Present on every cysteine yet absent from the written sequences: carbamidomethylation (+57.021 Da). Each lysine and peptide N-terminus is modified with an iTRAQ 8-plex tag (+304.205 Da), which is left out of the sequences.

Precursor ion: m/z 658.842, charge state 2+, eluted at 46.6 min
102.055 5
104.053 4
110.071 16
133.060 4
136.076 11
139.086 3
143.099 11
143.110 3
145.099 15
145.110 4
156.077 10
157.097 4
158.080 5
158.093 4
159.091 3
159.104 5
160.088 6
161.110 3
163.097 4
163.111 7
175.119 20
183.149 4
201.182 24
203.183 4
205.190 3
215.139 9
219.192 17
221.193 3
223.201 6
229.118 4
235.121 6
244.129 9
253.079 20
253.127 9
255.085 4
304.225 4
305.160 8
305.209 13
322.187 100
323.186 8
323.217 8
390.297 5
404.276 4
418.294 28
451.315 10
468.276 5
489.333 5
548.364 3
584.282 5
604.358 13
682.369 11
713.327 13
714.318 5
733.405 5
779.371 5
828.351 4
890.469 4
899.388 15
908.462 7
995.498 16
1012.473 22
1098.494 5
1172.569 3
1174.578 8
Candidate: IADEFDFR (confidence 0.99)
Molecular formula: C53[13C]7H89N14[15N]O18
Explained intensity: 40%
Bond coverage: 6 of 7
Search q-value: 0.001
From protein: Putative cysteine proteinase (C7M84_013855, A0A3R7QHX6)
Residues: 613-620
Organism: Penaeus vannamei
Order taken from the database: F5-D6
Fragment ions:
ion	m/z
y1	175.12
y2	322.19
y4	584.28
y5	713.33
y6	828.35
y7	899.39
b1	418.29
b2	489.33
b3	604.36
b4	733.41
b6	995.50
y1-NH3	158.09
y2-NH3	305.16
a1	390.30
imm(E)	102.06

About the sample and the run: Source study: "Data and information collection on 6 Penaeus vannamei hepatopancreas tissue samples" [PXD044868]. The sample under study is from Penaeus vannamei. The sample: material: hepatopancreas; treatment: white spot syndrome virus infection; time: 12 h post infection. Proteolysis: trypsin. Instrument of acquisition: Q Exactive HF.